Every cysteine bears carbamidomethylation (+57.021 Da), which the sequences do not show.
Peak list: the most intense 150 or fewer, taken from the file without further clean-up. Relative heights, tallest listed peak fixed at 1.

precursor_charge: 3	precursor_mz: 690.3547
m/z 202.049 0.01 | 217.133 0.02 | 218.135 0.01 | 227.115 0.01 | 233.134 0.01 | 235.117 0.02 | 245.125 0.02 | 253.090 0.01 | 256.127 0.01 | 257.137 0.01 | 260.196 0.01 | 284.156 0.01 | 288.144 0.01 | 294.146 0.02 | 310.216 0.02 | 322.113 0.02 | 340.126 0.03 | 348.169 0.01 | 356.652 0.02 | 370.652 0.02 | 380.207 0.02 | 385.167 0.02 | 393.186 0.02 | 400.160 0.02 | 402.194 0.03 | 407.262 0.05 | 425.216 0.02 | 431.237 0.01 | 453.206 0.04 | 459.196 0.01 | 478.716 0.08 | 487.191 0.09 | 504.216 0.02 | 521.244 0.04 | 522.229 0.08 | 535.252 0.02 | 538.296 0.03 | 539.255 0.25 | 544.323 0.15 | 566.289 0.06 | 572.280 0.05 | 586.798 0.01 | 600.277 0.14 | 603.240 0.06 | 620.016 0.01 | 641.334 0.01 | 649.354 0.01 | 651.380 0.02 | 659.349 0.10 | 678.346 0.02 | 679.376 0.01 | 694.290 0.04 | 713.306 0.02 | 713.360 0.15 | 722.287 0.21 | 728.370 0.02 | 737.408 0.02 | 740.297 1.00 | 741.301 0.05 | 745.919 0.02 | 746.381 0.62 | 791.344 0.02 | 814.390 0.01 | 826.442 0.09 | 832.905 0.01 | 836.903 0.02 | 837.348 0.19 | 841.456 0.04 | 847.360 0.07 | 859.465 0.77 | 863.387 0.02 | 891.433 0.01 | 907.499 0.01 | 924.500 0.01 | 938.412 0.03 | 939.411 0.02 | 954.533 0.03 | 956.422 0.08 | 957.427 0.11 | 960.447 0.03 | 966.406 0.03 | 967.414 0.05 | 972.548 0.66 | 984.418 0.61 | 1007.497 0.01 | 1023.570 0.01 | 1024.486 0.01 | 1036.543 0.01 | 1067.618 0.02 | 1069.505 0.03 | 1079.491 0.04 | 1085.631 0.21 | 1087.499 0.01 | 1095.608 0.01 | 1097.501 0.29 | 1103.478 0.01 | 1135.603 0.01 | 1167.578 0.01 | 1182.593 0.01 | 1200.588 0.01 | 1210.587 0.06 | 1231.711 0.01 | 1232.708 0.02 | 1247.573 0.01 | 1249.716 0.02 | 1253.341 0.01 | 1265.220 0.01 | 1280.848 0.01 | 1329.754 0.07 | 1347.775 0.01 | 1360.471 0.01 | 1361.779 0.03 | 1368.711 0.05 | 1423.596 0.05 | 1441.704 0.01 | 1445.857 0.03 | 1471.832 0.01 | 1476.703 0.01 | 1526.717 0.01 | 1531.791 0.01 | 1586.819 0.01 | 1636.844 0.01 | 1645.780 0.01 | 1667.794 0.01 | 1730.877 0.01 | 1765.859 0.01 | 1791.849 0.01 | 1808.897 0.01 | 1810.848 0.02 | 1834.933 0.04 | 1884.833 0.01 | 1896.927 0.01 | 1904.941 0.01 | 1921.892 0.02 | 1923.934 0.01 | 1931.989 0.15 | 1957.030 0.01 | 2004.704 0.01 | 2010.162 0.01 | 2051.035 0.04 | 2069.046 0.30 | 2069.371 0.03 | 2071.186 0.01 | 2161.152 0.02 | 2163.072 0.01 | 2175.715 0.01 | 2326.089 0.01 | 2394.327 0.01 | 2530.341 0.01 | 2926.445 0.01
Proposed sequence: HPASEW(diox)PFLIISDHFLK 0.90
Mods: dioxidation on W6
Calculated mass: 2068.0418 Da
Mass error: +0.2 ppm
Share of listed intensity explained: 72%
Bonds covered: 14 of 16
Protein: Ataxin-10 (Atxn10, P28658)
Protein positions: 210-226
Protein's organism: Mus musculus
Stretches of unproven order: A3-S4, L16-K17
Labelled peaks: y2 at 260.196, y3 at 407.262, y4 at 544.323, y5 at 659.349, y6 at 746.381, y7 at 859.465, y8 at 972.548, y9 at 1085.631, y10 at 1232.708, y11 at 1329.754, y15 at 1834.933, y16 at 1931.989, b2 at 235.117, b4 at 393.186, b5 at 522.229, b6 at 740.297, b6(2+) at 370.652, b7 at 837.348, b8 at 984.418, b9 at 1097.501, b10 at 1210.587, y5-H2O at 641.334, y6-H2O at 728.370, y7-H2O at 841.456, y8-H2O at 954.533, y9-H2O at 1067.618, b3-H2O at 288.144, b5-H2O at 504.216, b6-H2O at 722.287, b8-H2O at 966.406, b9-H2O at 1079.491, b15-H2O at 1791.849, b16-H2O at 1904.941, a8 at 956.422, a9 at 1069.505, a10 at 1182.593, p at 2069.046, internal DH at 253.090, internal PAS at 256.127, internal SDH-H2O at 322.113, internal SDH at 340.126, internal PASE at 385.167, internal DHF at 400.160, internal ISDH at 453.206, internal SDHF at 487.191, internal PASEW(diox) at 603.240, b6+i at 741.301

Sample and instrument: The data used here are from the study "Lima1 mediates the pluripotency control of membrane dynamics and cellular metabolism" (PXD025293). The sample comes from Mus musculus. Conditions of this sample: treatment: proximity-dependent biotinylation of Lima1 interactors; extract: anti-biotin antibody enrichment of biotinylated peptides. Proteins were proteolysed with trypsin. Instrument of acquisition: timsTOF Pro. Where isotope peaks gave a fragment's charge, it was converted to its singly charged m/z.